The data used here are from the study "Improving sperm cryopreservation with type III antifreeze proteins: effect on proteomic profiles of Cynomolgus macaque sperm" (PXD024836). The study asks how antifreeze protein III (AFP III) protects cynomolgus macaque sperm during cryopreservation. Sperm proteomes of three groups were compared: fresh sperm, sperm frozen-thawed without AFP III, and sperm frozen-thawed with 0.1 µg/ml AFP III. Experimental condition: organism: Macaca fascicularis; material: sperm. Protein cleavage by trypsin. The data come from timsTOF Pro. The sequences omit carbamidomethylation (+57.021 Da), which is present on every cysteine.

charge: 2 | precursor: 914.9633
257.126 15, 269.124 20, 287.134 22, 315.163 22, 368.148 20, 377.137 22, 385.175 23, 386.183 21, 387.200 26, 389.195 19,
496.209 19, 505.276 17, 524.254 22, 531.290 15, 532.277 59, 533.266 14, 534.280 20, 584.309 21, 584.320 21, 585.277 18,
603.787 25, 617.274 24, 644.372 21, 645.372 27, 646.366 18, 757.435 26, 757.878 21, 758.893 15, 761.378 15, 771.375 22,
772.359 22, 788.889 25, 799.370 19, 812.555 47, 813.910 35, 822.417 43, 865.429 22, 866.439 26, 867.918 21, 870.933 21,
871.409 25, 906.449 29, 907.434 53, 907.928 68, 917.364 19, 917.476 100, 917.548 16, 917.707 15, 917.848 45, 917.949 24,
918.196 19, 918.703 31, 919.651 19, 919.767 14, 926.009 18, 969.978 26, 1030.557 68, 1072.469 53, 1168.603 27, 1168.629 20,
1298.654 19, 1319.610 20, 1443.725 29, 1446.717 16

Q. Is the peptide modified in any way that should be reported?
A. No.

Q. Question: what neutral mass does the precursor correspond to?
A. It is 1827.912 Da, since (m/z − 1.00728) × 2 gives that value.

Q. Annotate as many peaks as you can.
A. 531.290 y4; 644.372 y5 +L; 757.435 y6 +L; 917.476 y7 +C; 1030.557 y8 +L; 584.320 y9^2+ +H; 1443.725 y11 +FE; 757.878 y12^2+ +A; 865.429 y14^2+ +SQ; 315.163 b3 +VSQ; 533.266 b5 +AF; 799.370 b7 +EH; 1072.469 b9 +LC; 1298.654 b11 +LL; 771.375 a7; 906.449 precursor-NH3^2+; 269.124 SQA-H2O internal; 287.134 SQA internal; 387.200 LCL internal

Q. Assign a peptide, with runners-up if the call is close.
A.
#1 VSQAFEHLCLLQEVR - 99%